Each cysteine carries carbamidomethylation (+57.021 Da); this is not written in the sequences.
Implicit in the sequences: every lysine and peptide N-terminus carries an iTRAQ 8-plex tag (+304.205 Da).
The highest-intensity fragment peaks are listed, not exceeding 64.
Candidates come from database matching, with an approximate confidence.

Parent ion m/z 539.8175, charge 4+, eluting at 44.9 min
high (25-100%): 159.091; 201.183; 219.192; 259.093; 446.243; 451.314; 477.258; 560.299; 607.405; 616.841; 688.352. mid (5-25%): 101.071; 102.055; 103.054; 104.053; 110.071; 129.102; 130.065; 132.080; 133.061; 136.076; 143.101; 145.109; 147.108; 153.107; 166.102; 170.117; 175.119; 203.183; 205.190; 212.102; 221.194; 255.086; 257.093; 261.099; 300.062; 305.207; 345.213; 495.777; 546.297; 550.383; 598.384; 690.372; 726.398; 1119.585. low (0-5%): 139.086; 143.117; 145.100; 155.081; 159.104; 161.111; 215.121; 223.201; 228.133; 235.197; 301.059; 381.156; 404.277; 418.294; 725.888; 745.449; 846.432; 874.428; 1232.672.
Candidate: LRN(deam)SDVEIFAVGVK (0.98)
Mods: deamidation on N3 | Elemental formula: C83[13C]14H162N24[15N]2O28 | Calculated monoisotopic mass: 2155.2462 Da | Order not shown by the fragments: R2-N3, S4-D5
Identified fragments: 451.314: y1+; 550.383: y2+; 607.405: y3+; 418.294: b1+; 345.213: b3++; 446.243: b5++; 495.777: b6++; 1119.585: b7+; 560.299: b7++; 1232.672: b8+; 616.841: b8++; 690.372: b9++; 725.888: b10++; 228.133: internal AVG; 102.055: imm. E

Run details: Enzymatic digestion was performed using trypsin. The mass spectrometer was Q Exactive.